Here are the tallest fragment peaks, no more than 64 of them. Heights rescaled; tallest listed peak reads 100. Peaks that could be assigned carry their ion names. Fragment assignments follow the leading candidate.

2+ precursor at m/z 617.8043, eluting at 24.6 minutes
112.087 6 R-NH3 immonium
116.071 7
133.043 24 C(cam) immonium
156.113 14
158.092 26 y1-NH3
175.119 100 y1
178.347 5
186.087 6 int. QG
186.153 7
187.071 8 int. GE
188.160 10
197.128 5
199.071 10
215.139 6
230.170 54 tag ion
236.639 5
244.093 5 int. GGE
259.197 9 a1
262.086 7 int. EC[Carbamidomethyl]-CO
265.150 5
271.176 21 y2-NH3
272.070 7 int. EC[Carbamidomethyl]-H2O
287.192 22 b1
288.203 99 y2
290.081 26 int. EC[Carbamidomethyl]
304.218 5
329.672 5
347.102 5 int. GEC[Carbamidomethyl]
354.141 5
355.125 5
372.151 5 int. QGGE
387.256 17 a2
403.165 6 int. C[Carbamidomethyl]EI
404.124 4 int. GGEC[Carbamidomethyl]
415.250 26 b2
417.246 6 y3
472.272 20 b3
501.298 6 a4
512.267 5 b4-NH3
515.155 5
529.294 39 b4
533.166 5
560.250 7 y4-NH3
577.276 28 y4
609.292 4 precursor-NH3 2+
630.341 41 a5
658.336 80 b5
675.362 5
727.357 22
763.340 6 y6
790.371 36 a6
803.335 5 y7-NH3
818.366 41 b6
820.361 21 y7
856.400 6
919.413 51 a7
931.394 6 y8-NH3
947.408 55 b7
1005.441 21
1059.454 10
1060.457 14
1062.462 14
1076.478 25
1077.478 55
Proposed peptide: [TMT6plex]-GQGGEC[Carbamidomethyl]EIR, probability 99%
Error: -2.8 ppm; Intensity explained: 78%; Backbone bonds with an ion: 8 of 8; Observed mass: 1233.594 Da

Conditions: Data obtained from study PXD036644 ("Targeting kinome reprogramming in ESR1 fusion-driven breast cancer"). The study's record names Homo sapiens and Mus musculus. The sample: material: patient-derived xenograft tumor; clinical group: ER-positive breast cancer; fraction: 05. For digestion, trypsin was used. Mass spectrometer LTQ Orbitrap, fragmentation HCD.